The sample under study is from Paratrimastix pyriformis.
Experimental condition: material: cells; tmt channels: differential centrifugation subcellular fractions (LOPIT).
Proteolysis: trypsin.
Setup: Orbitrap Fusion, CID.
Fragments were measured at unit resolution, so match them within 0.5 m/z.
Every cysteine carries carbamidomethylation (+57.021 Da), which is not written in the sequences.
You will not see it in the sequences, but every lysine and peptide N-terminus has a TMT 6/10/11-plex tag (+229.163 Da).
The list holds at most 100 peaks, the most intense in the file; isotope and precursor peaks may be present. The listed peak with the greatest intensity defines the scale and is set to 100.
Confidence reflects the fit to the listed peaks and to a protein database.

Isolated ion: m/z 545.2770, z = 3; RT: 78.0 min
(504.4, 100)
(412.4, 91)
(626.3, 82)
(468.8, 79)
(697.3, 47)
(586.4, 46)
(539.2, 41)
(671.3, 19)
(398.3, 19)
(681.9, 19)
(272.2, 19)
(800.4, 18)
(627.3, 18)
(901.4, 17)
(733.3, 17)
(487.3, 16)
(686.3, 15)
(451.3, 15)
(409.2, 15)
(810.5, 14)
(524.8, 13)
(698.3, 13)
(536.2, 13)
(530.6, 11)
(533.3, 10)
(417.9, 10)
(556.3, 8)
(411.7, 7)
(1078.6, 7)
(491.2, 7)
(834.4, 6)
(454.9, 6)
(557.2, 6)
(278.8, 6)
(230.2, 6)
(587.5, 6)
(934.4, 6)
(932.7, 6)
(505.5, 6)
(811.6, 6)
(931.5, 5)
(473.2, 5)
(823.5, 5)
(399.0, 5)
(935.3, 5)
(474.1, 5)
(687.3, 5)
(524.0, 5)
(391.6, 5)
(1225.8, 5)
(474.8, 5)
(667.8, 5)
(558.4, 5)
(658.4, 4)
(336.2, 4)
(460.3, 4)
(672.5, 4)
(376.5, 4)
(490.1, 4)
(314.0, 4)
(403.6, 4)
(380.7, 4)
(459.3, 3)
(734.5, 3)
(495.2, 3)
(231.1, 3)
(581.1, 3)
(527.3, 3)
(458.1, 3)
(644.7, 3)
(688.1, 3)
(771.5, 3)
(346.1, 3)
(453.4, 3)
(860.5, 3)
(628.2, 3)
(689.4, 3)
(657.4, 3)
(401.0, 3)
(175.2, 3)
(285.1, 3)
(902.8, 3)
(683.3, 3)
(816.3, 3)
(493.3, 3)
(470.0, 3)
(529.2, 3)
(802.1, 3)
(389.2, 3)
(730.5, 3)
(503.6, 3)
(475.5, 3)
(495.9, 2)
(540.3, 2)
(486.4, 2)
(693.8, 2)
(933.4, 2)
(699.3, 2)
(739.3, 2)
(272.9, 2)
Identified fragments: y1 = 175.2, y2 = 272.2, y3 = 409.2, y4 = 556.3, y5 = 671.3, y5^2+ = 336.2, y6 = 800.4, y7 = 901.4, y7^2+ = 451.3, y8^2+ = 524.8, b2 = 487.3, b3 = 586.4, b4 = 733.3, b5 = 834.4, b5^2+ = 417.9, b7 = 1078.6, b9^2+ = 681.9, a2 = 459.3, b3 isotope = 587.5, y5 isotope = 672.5, b4 isotope = 734.5
Sequence: EQVFTEDFHPR
Posterior probability: 0.99
Modified residues: only the fixed ones
Error: -0.5 ppm
Share of listed intensity explained: 25%
Cleavages seen: 9 of 10
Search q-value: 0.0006
Species: Paratrimastix pyriformis
Observed mass: 1632.809 Da